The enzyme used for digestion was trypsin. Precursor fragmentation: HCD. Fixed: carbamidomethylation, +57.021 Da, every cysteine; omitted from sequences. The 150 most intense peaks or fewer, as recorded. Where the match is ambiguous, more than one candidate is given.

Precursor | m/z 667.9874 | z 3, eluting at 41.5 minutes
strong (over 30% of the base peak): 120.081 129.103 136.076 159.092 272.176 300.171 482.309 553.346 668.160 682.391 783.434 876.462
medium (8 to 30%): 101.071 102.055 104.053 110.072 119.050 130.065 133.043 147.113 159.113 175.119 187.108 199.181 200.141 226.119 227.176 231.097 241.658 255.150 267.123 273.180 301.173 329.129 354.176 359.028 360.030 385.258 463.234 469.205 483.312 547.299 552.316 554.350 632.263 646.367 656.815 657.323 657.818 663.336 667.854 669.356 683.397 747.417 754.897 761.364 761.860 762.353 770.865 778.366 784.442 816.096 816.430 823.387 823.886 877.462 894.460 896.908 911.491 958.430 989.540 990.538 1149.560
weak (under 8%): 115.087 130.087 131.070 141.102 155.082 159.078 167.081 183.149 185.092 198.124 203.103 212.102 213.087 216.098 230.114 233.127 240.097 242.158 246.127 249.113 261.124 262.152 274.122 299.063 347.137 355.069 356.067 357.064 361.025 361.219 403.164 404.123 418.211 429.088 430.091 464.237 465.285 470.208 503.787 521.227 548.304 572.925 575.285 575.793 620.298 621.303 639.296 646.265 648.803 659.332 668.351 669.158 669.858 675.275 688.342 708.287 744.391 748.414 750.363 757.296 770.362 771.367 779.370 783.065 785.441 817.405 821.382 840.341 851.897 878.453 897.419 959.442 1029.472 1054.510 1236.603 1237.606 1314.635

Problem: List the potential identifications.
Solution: WIYPQQDCQTEAPPLR, probability 0.99

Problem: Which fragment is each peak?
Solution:
y4: 482.309
a2: 272.176
b2: 300.171
y5: 553.346
y7: 783.434
y6: 682.391
imm. W: 159.092
imm. Y: 136.076
y4 isotope: 483.312
b3: 463.234
y1: 175.119
y4++: 241.658
imm. C(cam): 133.043
imm. Q: 101.071
y5 isotope: 554.350
internal-PQQD: 469.205
internal-PQ: 226.119
y7 isotope: 784.442
y13-H2O++: 761.364
a2 isotope: 273.180
b2 isotope: 301.173
y13-H2O++ isotope: 761.860
y3: 385.258
y6 isotope: 683.397
internal-TE: 231.097
internal-PQQ: 354.176
imm. E: 102.055
y8: 911.491
y8-NH3: 894.460
y13++ isotope: 770.865
y13++: 770.362
y4-NH3: 465.285
internal-PQQDCQ: 757.296
b5: 688.342
b3 isotope: 464.237
y14++: 851.897
internal-QT-H2O: 212.102
internal-TE-H2O: 213.087
y11-H2O++: 648.803
y13++ 2nd isotope: 771.367
internal-YP: 261.124
internal-QT: 230.114
internal-YP-CO: 233.127
y7 2nd isotope: 785.441
internal-TE-CO: 203.103
y4++ isotope: 242.158
y9-NH3: 1054.510
internal-QDC: 404.123
internal-PQ-CO: 198.124
internal-PQQD isotope: 470.208

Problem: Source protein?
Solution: BAG family molecular chaperone regulator 4 (BAG4, O95429), residues 186 to 201.

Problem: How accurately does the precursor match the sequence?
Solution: With a calculated m/z of 667.9878, the error comes to -0.5 ppm.

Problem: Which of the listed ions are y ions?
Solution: y1, y3, y4, y5, y6, y7, y8, y13 and y14.

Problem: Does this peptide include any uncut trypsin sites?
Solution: None were missed.